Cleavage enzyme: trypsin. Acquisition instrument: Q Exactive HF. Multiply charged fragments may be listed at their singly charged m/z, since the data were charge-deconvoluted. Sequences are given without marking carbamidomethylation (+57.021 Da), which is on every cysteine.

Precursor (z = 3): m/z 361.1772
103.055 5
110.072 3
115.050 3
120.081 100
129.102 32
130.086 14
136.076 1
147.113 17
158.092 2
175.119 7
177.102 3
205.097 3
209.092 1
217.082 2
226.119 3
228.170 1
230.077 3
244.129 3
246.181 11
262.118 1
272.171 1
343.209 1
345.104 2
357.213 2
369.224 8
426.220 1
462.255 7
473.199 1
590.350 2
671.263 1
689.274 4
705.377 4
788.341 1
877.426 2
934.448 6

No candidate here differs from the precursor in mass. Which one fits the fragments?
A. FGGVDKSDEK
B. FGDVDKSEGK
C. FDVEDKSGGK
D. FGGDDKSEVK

D fits best. The b and y ions that match come to 5 for A, 4 for B, 2 for C and 9 for D.

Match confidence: 0.99
Ion assignments: y1 (147.113), y2 (246.181), y4 (462.255), y5 (590.350), y6 (705.377), y8 (877.426), y9 (934.448), b2 (205.097), b3 (262.118), y1-H2O (129.102), y1-NH3 (130.086), y2-H2O (228.170), y3-H2O (357.213), a2 (177.102), int GG (115.050), int SE (217.082), int GGD (230.077), int DK (244.129), int GGDD (345.104), Imm-F (120.081)